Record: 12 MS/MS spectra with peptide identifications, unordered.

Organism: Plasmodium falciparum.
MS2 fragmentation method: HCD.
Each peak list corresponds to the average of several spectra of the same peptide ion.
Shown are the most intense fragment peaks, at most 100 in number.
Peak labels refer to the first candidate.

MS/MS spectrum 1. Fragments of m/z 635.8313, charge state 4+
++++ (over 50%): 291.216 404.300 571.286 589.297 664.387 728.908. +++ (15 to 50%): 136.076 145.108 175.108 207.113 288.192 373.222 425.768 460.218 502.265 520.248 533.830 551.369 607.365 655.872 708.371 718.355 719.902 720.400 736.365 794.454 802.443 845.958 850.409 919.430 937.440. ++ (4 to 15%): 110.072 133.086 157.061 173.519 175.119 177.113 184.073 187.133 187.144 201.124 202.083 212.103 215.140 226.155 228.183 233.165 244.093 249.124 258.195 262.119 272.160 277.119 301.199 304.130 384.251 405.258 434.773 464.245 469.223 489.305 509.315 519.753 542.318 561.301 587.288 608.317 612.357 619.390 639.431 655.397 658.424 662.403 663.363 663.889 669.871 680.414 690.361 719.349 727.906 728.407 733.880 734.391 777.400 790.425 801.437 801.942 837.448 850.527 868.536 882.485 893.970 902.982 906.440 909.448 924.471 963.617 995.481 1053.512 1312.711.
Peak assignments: 291.216 [y1] | 404.300 [y2] | 551.369 [y3] | 680.414 [y4] | 794.454 [y5] | 533.830 [y6²⁺] | 607.365 [y7²⁺] | 664.387 [y8²⁺] | 728.908 [y9²⁺] | 802.443 [y10²⁺] | 845.958 [y11²⁺] | 902.982 [y12²⁺] | 258.195 [b1] | 373.222 [b2] | 502.265 [b3] | 589.297 [b4] | 736.365 [b5] | 850.409 [b6] | 937.440 [b7] | 995.481 [b14²⁺] | 662.403 [y4-H2O] | 655.872 [y8-NH3²⁺] | 719.902 [y9-H2O²⁺] | 720.400 [y9-NH3²⁺] | 837.448 [y11-NH3²⁺] | 893.970 [y12-H2O²⁺] | 571.286 [b4-H2O] | 718.355 [b5-H2O] | 919.430 [b7-H2O] | 561.301 [a4] | 708.371 [a5] | 909.448 [a7] | 184.073 [internal NS-H2O] | 202.083 [internal NS] | 244.093 [internal EN] | 249.124 [internal FE-CO] | 262.119 [internal FN] | 277.119 [internal FE] | 663.363 [internal ENFK[iTRAQ4plex]] | 145.108 [cleaved tag] | 719.349 [b5-H2O M+1]
Putative IDs:
#1 [iTRAQ4plex]-LDESFNSFENFK[iTRAQ4plex]NEFIK[iTRAQ4plex] (near certain)

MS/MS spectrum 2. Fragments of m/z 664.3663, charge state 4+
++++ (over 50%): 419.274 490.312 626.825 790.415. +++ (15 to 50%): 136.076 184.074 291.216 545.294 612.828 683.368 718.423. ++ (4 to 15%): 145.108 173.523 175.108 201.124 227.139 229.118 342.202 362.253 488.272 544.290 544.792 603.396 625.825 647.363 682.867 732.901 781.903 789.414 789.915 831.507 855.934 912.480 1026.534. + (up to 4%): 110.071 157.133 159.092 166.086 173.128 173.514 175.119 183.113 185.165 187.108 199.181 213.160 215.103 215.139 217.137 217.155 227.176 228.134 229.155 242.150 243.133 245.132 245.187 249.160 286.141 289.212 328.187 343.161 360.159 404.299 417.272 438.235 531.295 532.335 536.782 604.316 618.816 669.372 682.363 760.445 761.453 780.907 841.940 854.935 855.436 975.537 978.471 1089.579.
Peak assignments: 291.216 [y1] | 362.253 [y2] | 419.274 [y3] | 490.312 [y4] | 603.396 [y5] | 718.423 [y6] | 831.507 [y7] | 532.335 [b2] | 647.363 [b3] | 760.445 [b4] | 975.537 [b6] | 488.272 [b6²⁺] | 1089.579 [b7] | 545.294 [b7²⁺] | 626.825 [b8²⁺] | 683.368 [b9²⁺] | 732.901 [b10²⁺] | 790.415 [b11²⁺] | 855.934 [b12²⁺] | 912.480 [b13²⁺] | 1026.534 [b15²⁺] | 536.782 [b7-NH3²⁺] | 781.903 [b11-NH3²⁺] | 185.165 [internal LV-CO] | 187.108 [internal VD-CO] | 199.181 [internal IL-CO] | 201.124 [internal DL-CO] | 213.160 [internal LV] | 215.103 [internal VD] | 215.139 [internal LT] | 217.137 [internal MI-CO] | 227.176 [internal IL] | 229.118 [internal DL] | 242.150 [internal IAG] | 245.132 [internal MI] | 328.187 [internal LVD] | 342.202 [internal ILD] | 360.159 [internal DMI] | 136.076 [imm(Y)] | 145.108 [cleaved tag]
Putative IDs:
#1 [iTRAQ4plex]-K[iTRAQ4plex]DDLTNNYLVDMILDIAGAK[iTRAQ4plex] (near certain)

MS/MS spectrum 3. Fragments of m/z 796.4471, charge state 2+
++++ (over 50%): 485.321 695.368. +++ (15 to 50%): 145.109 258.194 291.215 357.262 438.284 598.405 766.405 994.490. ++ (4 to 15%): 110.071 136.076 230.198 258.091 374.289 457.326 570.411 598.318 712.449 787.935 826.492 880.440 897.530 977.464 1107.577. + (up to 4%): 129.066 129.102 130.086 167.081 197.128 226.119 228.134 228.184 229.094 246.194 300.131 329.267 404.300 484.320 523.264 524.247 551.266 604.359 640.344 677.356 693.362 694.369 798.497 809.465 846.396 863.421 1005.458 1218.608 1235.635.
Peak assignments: 291.215 [y1] | 438.284 [y2] | 598.318 [y3] | 695.368 [y4] | 766.405 [y5] | 880.440 [y6] | 994.490 [y7] | 1107.577 [y8] | 1235.635 [y9] | 258.194 [b1] | 357.262 [b2] | 485.321 [b3] | 598.405 [b4] | 712.449 [b5] | 826.492 [b6] | 897.530 [b7] | 677.356 [y4-H2O] | 863.421 [y6-NH3] | 977.464 [y7-NH3] | 1218.608 [y9-NH3] | 809.465 [b6-NH3] | 230.198 [a1] | 329.267 [a2] | 457.326 [a3] | 570.411 [a4] | 798.497 [a6] | 787.935 [p-NH3²⁺] | 228.134 [internal VQ] | 229.094 [internal NN] | 258.091 [internal PC[Carbamidomethyl]] | 300.131 [internal NNA] | 145.109 [cleaved tag]
Putative IDs:
#1 [iTRAQ4plex]-LVQINNAPC[Carbamidomethyl]FK[iTRAQ4plex] (near certain)

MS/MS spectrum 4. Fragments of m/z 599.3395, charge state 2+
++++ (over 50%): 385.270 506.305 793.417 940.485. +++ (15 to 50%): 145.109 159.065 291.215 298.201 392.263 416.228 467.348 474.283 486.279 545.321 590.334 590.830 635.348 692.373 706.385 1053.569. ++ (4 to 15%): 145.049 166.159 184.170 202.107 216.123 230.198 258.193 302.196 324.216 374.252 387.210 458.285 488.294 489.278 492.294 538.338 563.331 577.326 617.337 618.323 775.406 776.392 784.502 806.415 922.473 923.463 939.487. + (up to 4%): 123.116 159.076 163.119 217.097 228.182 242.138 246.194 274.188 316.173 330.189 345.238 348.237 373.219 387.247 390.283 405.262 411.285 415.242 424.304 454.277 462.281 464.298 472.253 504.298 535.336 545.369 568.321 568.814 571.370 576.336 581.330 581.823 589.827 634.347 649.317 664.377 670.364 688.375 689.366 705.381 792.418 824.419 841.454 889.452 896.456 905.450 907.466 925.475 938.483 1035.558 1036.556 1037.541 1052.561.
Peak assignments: 291.215 [y1] | 392.263 [y2] | 506.305 [y3] | 635.348 [y4] | 706.385 [y5] | 793.417 [y6] | 940.485 [y7] | 258.193 [b1] | 405.262 [b2] | 492.294 [b3] | 563.331 [b4] | 692.373 [b5] | 806.415 [b6] | 907.466 [b7] | 274.188 [y1-NH3] | 374.252 [y2-H2O] | 488.294 [y3-H2O] | 489.278 [y3-NH3] | 617.337 [y4-H2O] | 618.323 [y4-NH3] | 688.375 [y5-H2O] | 775.406 [y6-H2O] | 776.392 [y6-NH3] | 922.473 [y7-H2O] | 923.463 [y7-NH3] | 387.247 [b2-H2O] | 474.283 [b3-H2O] | 545.321 [b4-H2O] | 889.452 [b7-H2O] | 230.198 [a1] | 464.298 [a3] | 535.336 [a4] | 664.377 [a5] | 590.334 [p-H2O²⁺] | 590.830 [p-NH3²⁺] | 159.076 [internal SA] | 145.109 [cleaved tag]
Putative IDs:
#1 [iTRAQ4plex]-IFSAENTK[iTRAQ4plex] (near certain)

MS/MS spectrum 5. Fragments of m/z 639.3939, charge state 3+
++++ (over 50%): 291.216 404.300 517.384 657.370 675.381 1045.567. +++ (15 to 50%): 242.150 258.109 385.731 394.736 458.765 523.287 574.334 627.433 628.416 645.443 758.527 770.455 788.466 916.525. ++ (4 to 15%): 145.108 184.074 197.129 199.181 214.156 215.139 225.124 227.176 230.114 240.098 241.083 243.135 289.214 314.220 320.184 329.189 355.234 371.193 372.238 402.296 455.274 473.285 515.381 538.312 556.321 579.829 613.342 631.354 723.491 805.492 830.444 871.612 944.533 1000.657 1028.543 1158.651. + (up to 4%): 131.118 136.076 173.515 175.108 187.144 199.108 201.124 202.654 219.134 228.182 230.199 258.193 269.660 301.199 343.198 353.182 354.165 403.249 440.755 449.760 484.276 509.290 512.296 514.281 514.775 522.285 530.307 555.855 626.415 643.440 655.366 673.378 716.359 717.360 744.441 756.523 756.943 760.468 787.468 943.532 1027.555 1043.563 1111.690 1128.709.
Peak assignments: 291.216 [y1] | 404.300 [y2] | 202.654 [y2²⁺] | 517.384 [y3] | 645.443 [y4] | 758.527 [y5] | 871.612 [y6] | 1000.657 [y7] | 1128.709 [y8] | 258.193 [b1] | 372.238 [b2] | 473.285 [b3] | 574.334 [b4] | 675.381 [b5] | 788.466 [b6] | 916.525 [b7] | 1045.567 [b8] | 1158.651 [b9] | 627.433 [y4-H2O] | 628.416 [y4-NH3] | 1111.690 [y8-NH3] | 555.855 [y8-H2O²⁺] | 455.274 [b3-H2O] | 556.321 [b4-H2O] | 657.370 [b5-H2O] | 770.455 [b6-H2O] | 1027.555 [b8-H2O] | 1028.543 [b8-NH3] | 230.199 [a1] | 760.468 [a6] | 187.144 [internal TI-CO] | 197.129 [internal TI-H2O] | 199.181 [internal LL-CO] | 214.156 [internal IQ-CO] | 215.139 [internal TI] | 225.124 [internal EL-H2O] | 227.176 [internal LL] | 230.114 [internal QE-CO] | 240.098 [internal QE-H2O] | 242.150 [internal IQ] | 243.135 [internal EL] | 258.109 [internal QE] | 343.198 [internal TIQ] | 353.182 [internal IQE-H2O] | 355.234 [internal LLQ] | 371.193 [internal IQE] | 484.276 [internal IQEL] | 145.108 [cleaved tag]
Putative IDs:
#1 [iTRAQ4plex]-LNTTTIQELLQLLK[iTRAQ4plex] (near certain)

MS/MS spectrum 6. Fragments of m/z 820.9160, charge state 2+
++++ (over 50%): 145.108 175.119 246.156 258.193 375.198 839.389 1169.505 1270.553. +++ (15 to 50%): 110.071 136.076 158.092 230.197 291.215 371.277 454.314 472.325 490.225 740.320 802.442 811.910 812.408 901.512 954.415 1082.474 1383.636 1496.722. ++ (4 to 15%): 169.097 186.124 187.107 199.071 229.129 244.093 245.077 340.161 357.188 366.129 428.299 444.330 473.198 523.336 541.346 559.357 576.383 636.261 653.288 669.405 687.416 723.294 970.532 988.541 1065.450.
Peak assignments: 175.119 [y1] | 246.156 [y2] | 375.198 [y3] | 490.225 [y4] | 653.288 [y5] | 740.320 [y6] | 839.389 [y7] | 954.415 [y8] | 1082.474 [y9] | 1169.505 [y10] | 1270.553 [y11] | 1383.636 [y12] | 258.193 [b1] | 371.277 [b2] | 472.325 [b3] | 559.357 [b4] | 687.416 [b5] | 802.442 [b6] | 901.512 [b7] | 988.541 [b8] | 158.092 [y1-NH3] | 229.129 [y2-NH3] | 357.188 [y3-H2O] | 473.198 [y4-NH3] | 636.261 [y5-NH3] | 723.294 [y6-NH3] | 1065.450 [y9-NH3] | 454.314 [b3-H2O] | 541.346 [b4-H2O] | 669.405 [b5-H2O] | 970.532 [b8-H2O] | 230.197 [a1] | 444.330 [a3] | 811.910 [p-H2O²⁺] | 812.408 [p-NH3²⁺] | 169.097 [internal VS-H2O] | 187.107 [internal VS] | 244.093 [internal QD] | 245.077 [internal DE] | 366.129 [internal SYD] | 136.076 [imm(Y)] | 145.108 [cleaved tag]
Putative IDs:
#1 [iTRAQ4plex]-LLTSQDVSYDEAR (near certain)

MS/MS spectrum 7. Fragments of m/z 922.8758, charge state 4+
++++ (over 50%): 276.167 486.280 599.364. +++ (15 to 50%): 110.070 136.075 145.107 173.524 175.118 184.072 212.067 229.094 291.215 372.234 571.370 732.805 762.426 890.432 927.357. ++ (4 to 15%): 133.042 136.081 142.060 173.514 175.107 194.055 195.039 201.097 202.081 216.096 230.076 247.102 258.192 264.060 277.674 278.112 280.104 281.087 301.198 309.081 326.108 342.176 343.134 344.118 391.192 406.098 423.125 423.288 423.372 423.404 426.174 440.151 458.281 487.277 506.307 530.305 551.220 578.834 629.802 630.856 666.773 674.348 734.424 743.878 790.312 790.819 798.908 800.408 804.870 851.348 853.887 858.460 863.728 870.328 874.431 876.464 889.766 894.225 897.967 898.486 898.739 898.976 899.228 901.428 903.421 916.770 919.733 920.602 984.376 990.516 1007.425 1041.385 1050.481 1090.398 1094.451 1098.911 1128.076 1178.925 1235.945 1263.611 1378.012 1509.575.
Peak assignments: 175.118 [y1] | 276.167 [y2] | 391.192 [y3] | 551.220 [y4] | 851.348 [y6] | 426.174 [y6²⁺] | 732.805 [y11²⁺] | 790.312 [y12²⁺] | 870.328 [y13²⁺] | 927.357 [y14²⁺] | 984.376 [y15²⁺] | 1041.385 [y16²⁺] | 1098.911 [y17²⁺] | 1178.925 [y18²⁺] | 1235.945 [y19²⁺] | 258.192 [b1] | 372.234 [b2] | 486.280 [b3] | 599.364 [b4] | 762.426 [b5] | 876.464 [b6] | 990.516 [b7] | 666.773 [y10-H2O²⁺] | 1090.398 [y17-NH3²⁺] | 858.460 [b6-H2O] | 458.281 [a3] | 571.370 [a4] | 734.424 [a5] | 201.097 [internal NN-CO] | 202.081 [internal DN-CO] | 229.094 [internal NN] | 230.076 [internal DN] | 278.112 [internal YN] | 342.176 [internal NNI] | 343.134 [internal NNN] | 344.118 [internal DNN] | 110.070 [imm(H)] | 133.042 [imm(C(cam))] | 136.075 [imm(Y)] | 145.107 [cleaved tag] | 487.277 [b3 M+1] | 790.819 [y12²⁺ M+1]
Putative IDs:
#1 [iTRAQ4plex]-INNIYNNNNNC[Carbamidomethyl]DNNNC[Carbamidomethyl]DNNNRDYHC[Carbamidomethyl]DTR (near certain)

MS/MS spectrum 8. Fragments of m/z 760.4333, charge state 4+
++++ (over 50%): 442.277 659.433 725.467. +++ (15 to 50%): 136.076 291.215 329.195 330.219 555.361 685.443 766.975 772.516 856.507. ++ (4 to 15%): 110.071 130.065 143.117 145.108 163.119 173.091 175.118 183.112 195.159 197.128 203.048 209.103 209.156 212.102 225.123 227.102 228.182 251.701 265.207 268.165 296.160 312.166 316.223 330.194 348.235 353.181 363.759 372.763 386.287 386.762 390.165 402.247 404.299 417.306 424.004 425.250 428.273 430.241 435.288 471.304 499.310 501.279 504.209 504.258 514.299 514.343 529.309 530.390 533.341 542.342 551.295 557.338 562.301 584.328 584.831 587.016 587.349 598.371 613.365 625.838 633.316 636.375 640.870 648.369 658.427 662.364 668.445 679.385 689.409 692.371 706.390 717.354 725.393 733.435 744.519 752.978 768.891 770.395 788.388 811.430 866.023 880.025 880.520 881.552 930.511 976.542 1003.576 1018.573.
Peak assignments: 175.118 [y1] | 329.195 [y3] | 442.277 [y4] | 555.361 [y5] | 668.445 [y6] | 725.467 [y7] | 856.507 [y8] | 1003.576 [y9] | 417.306 [b1] | 209.156 [b1²⁺] | 530.390 [b2] | 659.433 [b3] | 330.219 [b3²⁺] | 772.516 [b4] | 386.762 [b4²⁺] | 435.288 [b5²⁺] | 685.443 [b8²⁺] | 766.975 [b9²⁺] | 880.025 [b11²⁺] | 587.016 [b11³⁺] | 1018.573 [b13²⁺] | 679.385 [b13³⁺] | 312.166 [y3-NH3] | 425.250 [y4-NH3] | 744.519 [a4] | 227.102 [internal PE] | 268.165 [internal IGP] | 390.165 [internal YPE] | 504.209 [internal PEYN] | 551.295 [internal DK[iTRAQ4plex]Y] | 598.371 [internal PIDK[iTRAQ4plex]] | 662.364 [internal K[iTRAQ4plex]YPE] | 136.076 [imm(Y)] | 145.108 [cleaved tag] | 330.194 [y3 M+1] | 587.349 [b11³⁺ M+1] | 880.520 [b11²⁺ M+1]
Putative IDs:
#1 [iTRAQ4plex]-K[iTRAQ4plex]IEIPIDK[iTRAQ4plex]YPEYNFMGLIIGPR (near certain)

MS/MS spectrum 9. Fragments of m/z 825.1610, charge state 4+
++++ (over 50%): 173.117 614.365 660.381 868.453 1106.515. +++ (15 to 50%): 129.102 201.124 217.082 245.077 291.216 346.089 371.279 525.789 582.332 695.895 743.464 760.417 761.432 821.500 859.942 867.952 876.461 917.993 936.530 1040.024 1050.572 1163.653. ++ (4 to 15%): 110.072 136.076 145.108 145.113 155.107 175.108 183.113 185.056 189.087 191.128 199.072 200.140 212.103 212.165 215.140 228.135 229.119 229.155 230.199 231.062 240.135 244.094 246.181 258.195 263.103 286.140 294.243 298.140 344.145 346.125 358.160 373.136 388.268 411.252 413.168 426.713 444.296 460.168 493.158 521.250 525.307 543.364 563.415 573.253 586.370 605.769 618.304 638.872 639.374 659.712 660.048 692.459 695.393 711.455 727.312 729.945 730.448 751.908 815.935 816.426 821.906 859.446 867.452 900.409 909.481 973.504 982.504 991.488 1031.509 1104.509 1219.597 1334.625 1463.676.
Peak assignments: 291.216 [y1] | 563.415 [y2] | 692.459 [y3] | 821.500 [y4] | 411.252 [y4²⁺] | 936.530 [y5] | 1050.572 [y6] | 525.789 [y6²⁺] | 1163.653 [y7] | 582.332 [y7²⁺] | 638.872 [y8²⁺] | 695.895 [y9²⁺] | 760.417 [y10²⁺] | 868.453 [y12²⁺] | 917.993 [y13²⁺] | 982.504 [y14²⁺] | 1040.024 [y15²⁺] | 258.195 [b1] | 371.279 [b2] | 614.365 [b4] | 761.432 [b5] | 876.461 [b6] | 991.488 [b7] | 1106.515 [b8] | 1219.597 [b9] | 1334.625 [b10] | 1463.676 [b11] | 751.908 [y10-NH3²⁺] | 815.935 [y11-H2O²⁺] | 816.426 [y11-NH3²⁺] | 859.942 [y12-NH3²⁺] | 909.481 [y13-NH3²⁺] | 1031.509 [y15-NH3²⁺] | 230.199 [a1] | 586.370 [a4] | 189.087 [internal SE-CO] | 199.072 [internal SE-H2O] | 200.140 [internal IN-CO] | 201.124 [internal DI-CO] | 217.082 [internal SE] | 228.135 [internal IN] | 229.119 [internal DI] | 231.062 [internal DD] | 244.094 [internal NE] | 245.077 [internal DE] | 263.103 [internal FD] | 344.145 [internal DDI] | 346.089 [internal DDD] | 346.125 [internal SEE] | 358.160 [internal IDE] | 373.136 [internal EEN] | 460.168 [internal SEEN] | 493.158 [internal FDDD] | 145.108 [cleaved tag] | 639.374 [y8²⁺ M+1]
Putative IDs:
#1 [iTRAQ4plex]-IINEFDDDIDEVSEENLLNDEEK[iTRAQ4plex]K[iTRAQ4plex] (near certain)

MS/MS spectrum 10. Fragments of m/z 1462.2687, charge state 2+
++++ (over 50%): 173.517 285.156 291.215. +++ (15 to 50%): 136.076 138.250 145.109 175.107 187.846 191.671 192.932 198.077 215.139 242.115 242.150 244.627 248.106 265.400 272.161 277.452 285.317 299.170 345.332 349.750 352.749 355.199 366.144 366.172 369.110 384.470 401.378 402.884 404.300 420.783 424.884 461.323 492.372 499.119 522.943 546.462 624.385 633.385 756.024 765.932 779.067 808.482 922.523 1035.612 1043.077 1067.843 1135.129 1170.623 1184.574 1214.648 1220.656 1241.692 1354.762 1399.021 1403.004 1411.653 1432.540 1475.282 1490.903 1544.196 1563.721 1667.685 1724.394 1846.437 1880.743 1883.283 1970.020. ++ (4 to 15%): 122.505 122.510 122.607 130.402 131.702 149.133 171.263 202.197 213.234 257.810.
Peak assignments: 291.215 [y1] | 404.300 [y2] | 461.323 [y3] | 624.385 [y4] | 808.482 [b4] | 922.523 [b5] | 1035.612 [b6] | 136.076 [imm(Y)] | 145.109 [cleaved tag]
Putative IDs:
#1 [iTRAQ4plex]-K[iTRAQ4plex]IYDNILEDVYDLSNESYGIK[iTRAQ4plex] (very likely)

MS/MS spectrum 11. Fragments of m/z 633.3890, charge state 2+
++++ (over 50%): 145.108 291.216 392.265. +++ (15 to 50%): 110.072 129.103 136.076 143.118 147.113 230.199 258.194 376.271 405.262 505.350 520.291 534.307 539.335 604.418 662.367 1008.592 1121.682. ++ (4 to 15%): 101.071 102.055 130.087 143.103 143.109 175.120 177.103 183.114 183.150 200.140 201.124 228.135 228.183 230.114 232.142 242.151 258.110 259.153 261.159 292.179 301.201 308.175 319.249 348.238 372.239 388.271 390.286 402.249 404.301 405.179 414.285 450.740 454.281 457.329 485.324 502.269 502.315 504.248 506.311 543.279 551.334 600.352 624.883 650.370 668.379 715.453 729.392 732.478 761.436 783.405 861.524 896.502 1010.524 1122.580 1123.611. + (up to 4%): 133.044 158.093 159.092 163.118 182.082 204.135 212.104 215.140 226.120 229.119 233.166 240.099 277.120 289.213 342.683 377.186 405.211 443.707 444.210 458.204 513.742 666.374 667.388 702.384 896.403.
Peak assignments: 291.216 [y1] | 392.265 [y2] | 505.350 [y3] | 604.418 [y4] | 732.478 [y5] | 861.524 [y6] | 1008.592 [y7] | 258.194 [b1] | 405.262 [b2] | 534.307 [b3] | 662.367 [b4] | 761.436 [b5] | 715.453 [y5-NH3] | 230.199 [a1] | 506.311 [a3] | 624.883 [p-NH3²⁺] | 405.179 [internal FEQ] | 504.248 [internal FEQV] | 101.071 [imm(Q)] | 102.055 [imm(E)] | 145.108 [cleaved tag]
Putative IDs:
#1 [iTRAQ4plex]-IFEQVITK[iTRAQ4plex] (near certain)

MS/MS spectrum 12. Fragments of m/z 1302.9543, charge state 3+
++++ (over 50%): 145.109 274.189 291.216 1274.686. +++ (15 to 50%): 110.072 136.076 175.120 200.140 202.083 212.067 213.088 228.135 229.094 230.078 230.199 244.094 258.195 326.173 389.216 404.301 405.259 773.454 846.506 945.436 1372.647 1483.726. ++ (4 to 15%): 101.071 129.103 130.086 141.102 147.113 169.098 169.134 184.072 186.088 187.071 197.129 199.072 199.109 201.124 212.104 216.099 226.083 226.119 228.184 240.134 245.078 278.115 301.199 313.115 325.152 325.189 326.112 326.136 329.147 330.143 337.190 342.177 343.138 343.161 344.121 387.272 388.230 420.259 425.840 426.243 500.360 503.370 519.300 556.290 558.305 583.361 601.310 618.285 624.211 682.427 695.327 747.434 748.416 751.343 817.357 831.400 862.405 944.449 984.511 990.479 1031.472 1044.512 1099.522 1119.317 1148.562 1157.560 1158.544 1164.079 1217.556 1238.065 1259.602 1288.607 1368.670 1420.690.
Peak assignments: 175.120 [y1] | 274.189 [y2] | 389.216 [y3] | 618.285 [y5] | 831.400 [y7] | 945.436 [y8] | 1044.512 [y9] | 1158.544 [y10] | 1483.726 [y13] | 258.195 [b1] | 583.361 [b4] | 682.427 [b5] | 1148.562 [b17²⁺] | 1368.670 [y12-H2O] | 984.511 [b15-H3PO4²⁺] | 230.199 [a1] | 325.152 [internal NVE-H2O] | 325.189 [internal QPV] | 326.173 [internal PDL] | 329.147 [internal VND] | 343.161 [internal NVE] | 426.243 [internal TQPV] | 101.071 [imm(Q)] | 145.109 [cleaved tag]
Putative IDs:
#1 [iTRAQ4plex]-IPDLVT[Phospho]DENEK[iTRAQ4plex]TNVEETQPVENVNNVNDDVR (near certain)